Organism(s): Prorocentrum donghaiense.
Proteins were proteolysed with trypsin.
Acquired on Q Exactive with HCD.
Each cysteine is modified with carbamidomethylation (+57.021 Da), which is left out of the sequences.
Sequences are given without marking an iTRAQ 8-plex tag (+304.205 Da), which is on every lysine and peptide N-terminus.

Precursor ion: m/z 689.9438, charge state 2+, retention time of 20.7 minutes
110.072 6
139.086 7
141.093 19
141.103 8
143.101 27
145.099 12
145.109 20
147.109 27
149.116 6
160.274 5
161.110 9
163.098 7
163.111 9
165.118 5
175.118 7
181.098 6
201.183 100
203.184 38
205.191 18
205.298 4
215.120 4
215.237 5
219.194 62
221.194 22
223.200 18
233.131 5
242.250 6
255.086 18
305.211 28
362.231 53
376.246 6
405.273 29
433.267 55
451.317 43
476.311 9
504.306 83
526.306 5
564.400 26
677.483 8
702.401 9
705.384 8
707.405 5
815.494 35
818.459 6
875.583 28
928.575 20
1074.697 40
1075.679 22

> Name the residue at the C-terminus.
Lysine, i.e. K.

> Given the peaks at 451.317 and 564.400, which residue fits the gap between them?
The difference is 113.083, which corresponds to leucine or isoleucine (L/I), residue mass 113.084.

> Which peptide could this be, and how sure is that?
{"GAAPTILK": 0.99}

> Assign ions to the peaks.
504.31 b3; 433.27 b2; 362.23 b1; 451.32 y1; 815.49 b6; 405.27 a2; 875.58 y5; 305.21 cleaved tag; 564.40 y2; 928.58 b7; 702.40 b5; 476.31 a3; 677.48 y3

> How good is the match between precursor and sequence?
m/z (calc) = 689.9475; error = -5.4 ppm.